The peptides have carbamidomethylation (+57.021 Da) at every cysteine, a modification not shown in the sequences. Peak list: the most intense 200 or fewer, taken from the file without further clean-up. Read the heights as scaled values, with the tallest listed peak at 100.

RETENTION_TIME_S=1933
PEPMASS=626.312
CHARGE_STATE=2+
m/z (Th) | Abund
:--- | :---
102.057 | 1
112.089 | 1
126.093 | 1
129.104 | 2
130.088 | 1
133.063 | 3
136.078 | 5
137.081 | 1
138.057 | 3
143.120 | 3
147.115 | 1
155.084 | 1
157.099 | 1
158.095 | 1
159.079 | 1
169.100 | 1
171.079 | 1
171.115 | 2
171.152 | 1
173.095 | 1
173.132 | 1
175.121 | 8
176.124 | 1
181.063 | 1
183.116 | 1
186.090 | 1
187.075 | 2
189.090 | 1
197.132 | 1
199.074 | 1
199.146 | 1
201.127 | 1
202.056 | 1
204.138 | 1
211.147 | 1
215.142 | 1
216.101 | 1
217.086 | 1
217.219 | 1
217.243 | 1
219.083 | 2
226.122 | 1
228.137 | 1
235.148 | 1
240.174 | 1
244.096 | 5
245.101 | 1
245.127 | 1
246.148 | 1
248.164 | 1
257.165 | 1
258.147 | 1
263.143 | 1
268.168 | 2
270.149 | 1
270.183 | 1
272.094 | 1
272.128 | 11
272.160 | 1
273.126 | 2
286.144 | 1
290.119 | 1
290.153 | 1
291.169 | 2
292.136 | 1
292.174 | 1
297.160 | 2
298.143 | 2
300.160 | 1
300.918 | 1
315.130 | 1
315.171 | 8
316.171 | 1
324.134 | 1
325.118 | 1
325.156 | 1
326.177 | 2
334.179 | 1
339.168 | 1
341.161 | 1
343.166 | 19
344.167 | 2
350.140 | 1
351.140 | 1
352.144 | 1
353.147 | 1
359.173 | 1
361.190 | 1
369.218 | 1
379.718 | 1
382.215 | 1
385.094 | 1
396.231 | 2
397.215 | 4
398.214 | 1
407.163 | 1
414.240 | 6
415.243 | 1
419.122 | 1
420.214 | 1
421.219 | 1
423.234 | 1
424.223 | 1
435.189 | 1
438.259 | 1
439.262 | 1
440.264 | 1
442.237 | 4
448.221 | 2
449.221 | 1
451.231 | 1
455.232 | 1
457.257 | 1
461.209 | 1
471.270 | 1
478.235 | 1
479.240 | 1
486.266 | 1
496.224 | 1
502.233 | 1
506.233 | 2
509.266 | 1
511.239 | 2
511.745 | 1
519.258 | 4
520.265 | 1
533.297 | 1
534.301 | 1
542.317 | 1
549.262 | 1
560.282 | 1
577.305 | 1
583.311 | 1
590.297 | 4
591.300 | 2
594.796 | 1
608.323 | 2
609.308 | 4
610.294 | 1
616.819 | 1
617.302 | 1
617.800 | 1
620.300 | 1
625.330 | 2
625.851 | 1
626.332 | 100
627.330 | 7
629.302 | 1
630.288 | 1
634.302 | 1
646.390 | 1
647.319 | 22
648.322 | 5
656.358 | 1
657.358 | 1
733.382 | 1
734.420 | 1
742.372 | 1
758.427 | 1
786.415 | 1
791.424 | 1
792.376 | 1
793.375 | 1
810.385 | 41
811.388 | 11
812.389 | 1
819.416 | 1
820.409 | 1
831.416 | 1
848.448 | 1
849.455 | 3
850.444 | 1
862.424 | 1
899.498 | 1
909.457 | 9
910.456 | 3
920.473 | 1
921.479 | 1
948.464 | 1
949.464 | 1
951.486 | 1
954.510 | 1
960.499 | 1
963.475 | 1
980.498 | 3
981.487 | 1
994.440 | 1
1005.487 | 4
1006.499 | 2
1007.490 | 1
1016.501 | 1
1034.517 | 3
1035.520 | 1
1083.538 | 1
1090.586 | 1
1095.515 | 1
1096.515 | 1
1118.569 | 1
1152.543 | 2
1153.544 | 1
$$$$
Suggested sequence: VGDAVYGAASADR
ID confidence: near certain, 99%
Modified residues: none; Formula: C52H82N16O20; Monoisotopic mass: 1250.5891 Da; Bond coverage: 12 of 12; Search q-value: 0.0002; Protein match: NADPH:quinone reductase (CNY62_03590, A0A1D2KBN5); Residues: 83-95; Organism: Brochothrix thermosphacta; Measured neutral mass: 1250.609 Da
Fragment matches: 810.385 y8 | 647.319 y7 | 343.166 b4 | 811.388 y8+i | 272.128 b3 | 909.457 y9 | 315.171 a4 | 175.121 y1 | 414.240 a5 | 244.096 internal-GDA | 136.078 imm(Y) | 648.322 y7+i | 442.237 b5 | 519.258 y5 | 590.297 y6 | 143.120 internal-AV-CO | 980.498 y10 | 910.456 y9+i | 171.115 internal-AV | 344.167 b4+i | 1152.543 y12 | 129.104 a2 | 448.221 y4 | 273.126 y2-NH3 | 187.075 internal-DA | 591.300 y6+i | 963.475 y10-NH3 | 286.144 internal-DAV | 157.099 b2 | 176.124 y1+i | 325.156 b4-H2O | 316.171 a4+i | 158.095 y1-NH3 | 415.243 a5+i | 812.389 y8+2i | 263.143 internal-VY | 1095.515 y11 | 1153.544 y12+i | 235.148 internal-VY-CO | 137.081 imm(Y)+i | 424.223 b5-H2O | 159.079 internal-AS | 112.089 imm(R-NH3) | 617.302 precursor-H2O²⁺ | 361.190 y3 | 629.302 y7-H2O | 520.265 y5+i | 617.800 precursor-H2O²⁺+i | 334.179 internal-AVY | 449.221 y4+i | 1096.515 y11+i | 502.233 y5-NH3 | 792.376 y8-H2O | 455.232 y9²⁺ | 630.288 y7-NH3 | 245.101 internal-GDA+i | 290.153 y2
Probably co-isolated: ESGQNSILESGK, charge 2, m/z 624.82; its peaks: 147.115 y1 | 204.138 y2 | 217.086 b2 | 291.169 y3 | 420.214 y4 | 533.297 y5 | 646.390 y6

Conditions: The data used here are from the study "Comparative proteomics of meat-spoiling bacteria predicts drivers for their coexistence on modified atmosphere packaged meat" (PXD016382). Sample conditions: material: bacterial cells; medium: meat simulation medium; time: exponential growth phase. Cleavage enzyme: trypsin. Fragmentation: HCD; instrument: Q Exactive HF-X.